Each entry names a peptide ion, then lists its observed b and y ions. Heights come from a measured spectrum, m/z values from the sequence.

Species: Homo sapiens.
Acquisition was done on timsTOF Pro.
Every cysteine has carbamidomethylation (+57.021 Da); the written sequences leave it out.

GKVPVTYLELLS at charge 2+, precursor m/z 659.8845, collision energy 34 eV
> 285.192 <60> b3
> 382.245 <100> b4
> 481.313 <35> b5
> 574.345 <53> y5
> 582.361 <44> b6
> 745.424 <36> b7
> 838.456 <46> y7
> 858.508 <26> b8
> 987.551 <9> b9
> 1100.635 <66> b10

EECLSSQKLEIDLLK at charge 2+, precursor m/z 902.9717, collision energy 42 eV
> 260.197 <79> y2
> 373.281 <73> y3
> 419.123 <68> b3
> 601.392 <100> y5
> 619.239 <33> b5
> 706.271 <42> b6
> 730.435 <63> y6
> 843.519 <53> y7
> 971.614 <68> y8
> 1186.704 <33> y10
> 1545.746 <53> b13

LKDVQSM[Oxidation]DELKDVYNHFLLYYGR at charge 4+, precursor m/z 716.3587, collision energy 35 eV
> 232.140 <23> y2
> 242.186 <30> b2
> 357.213 <37> b3
> 395.204 <22> y3
> 456.282 <18> b4
> 531.742 <22> b9^2
> 534.785 <24> y8^2
> 558.267 <100> y4
> 584.340 <23> b5
> 591.806 <25> y9^2
> 652.332 <24> b11^2
> 671.351 <72> y5
> 671.372 <15> b6
> 673.338 <24> y10^2
> 709.845 <39> b12^2
> 722.872 <55> y11^2
> 759.379 <18> b13^2
> 780.386 <25> y12^2
> 784.435 <86> y6
> 840.911 <20> b14^2
> 844.433 <21> y13^2
> 897.933 <16> b15^2
> 900.975 <27> y14^2
> 931.504 <21> y7
> 933.435 <20> b8
> 966.462 <10> b16^2
> 1023.010 <21> y16^2
> 1068.562 <12> y8
> 1096.528 <14> y17^2
> 1140.044 <17> y18^2
> 1182.605 <33> y9
> 1345.669 <12> y10
> 1559.764 <10> y12

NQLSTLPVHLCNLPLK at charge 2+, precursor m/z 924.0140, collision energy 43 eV
> 243.109 <91> b2
> 260.197 <39> y2
> 356.193 <71> b3
> 357.250 <100> y3
> 443.225 <30> b4
> 470.334 <25> y4
> 544.273 <19> b5
> 584.377 <34> y5
> 657.357 <42> b6
> 744.407 <60> y6
> 754.409 <8> b7
> 853.478 <8> b8
> 857.491 <45> y7
> 990.537 <34> b9
> 994.550 <30> y8
> 1103.621 <22> b10
> 1190.671 <80> y10
> 1303.755 <16> y11
> 1404.803 <23> y12
> 1490.778 <28> b13
> 1491.835 <18> y13

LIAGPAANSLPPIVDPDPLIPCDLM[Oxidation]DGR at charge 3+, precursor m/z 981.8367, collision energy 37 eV
> 232.140 <50> y2
> 355.234 <39> b4
> 490.202 <41> y8^2
> 494.203 <39> y4
> 523.324 <31> b6
> 546.744 <42> y9^2
> 594.361 <35> b7
> 607.287 <18> y5
> 651.813 <47> y11^2
> 708.404 <31> b8
> 709.326 <27> y12^2
> 757.853 <100> y13^2
> 795.436 <23> b9
> 815.366 <34> y14^2
> 882.344 <11> y7
> 908.520 <89> b10
> 979.397 <51> y8
> 1005.573 <23> b11
> 1018.495 <29> y18^2
> 1092.481 <21> y9
> 1215.710 <28> b13
> 1295.138 <37> y24^2
> 1302.618 <19> y11
> 1359.167 <22> y26^2
> 1417.645 <12> y12
> 1429.805 <25> b15
> 1514.698 <5> y13
> 1641.885 <6> b17

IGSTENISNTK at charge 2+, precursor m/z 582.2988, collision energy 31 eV
> 248.160 <55> y2
> 258.145 <54> b3
> 362.203 <87> y3
> 449.235 <83> y4
> 488.235 <24> b5
> 562.320 <55> y5
> 602.278 <45> b6
> 676.362 <61> y6
> 805.405 <73> y7
> 906.453 <62> y8
> 993.485 <41> y9
> 1017.485 <43> b10
> 1050.506 <100> y10

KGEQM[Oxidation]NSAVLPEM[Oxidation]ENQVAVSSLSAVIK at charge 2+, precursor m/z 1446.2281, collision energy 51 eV
> 517.334 <49> y5
> 704.303 <49> b6
> 862.372 <100> b8
> 961.441 <39> b9
> 1074.525 <65> b10
> 1447.656 <65> b13

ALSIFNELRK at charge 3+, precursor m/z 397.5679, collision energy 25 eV
> 272.160 <93> b3
> 303.214 <63> y2
> 416.298 <80> y3
> 460.272 <91> y7^2
> 545.341 <48> y4
> 659.383 <14> y5
> 806.452 <100> y6

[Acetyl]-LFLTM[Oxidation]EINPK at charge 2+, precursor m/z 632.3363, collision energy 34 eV
> 244.166 <100> y2
> 303.170 <98> b2
> 358.208 <49> y3
> 416.254 <25> b3
> 471.293 <49> y4
> 517.302 <22> b4
> 600.335 <72> y5
> 747.371 <10> y6
> 793.380 <52> b6
> 848.418 <43> y7
> 961.502 <54> y8
> 1108.571 <10> y9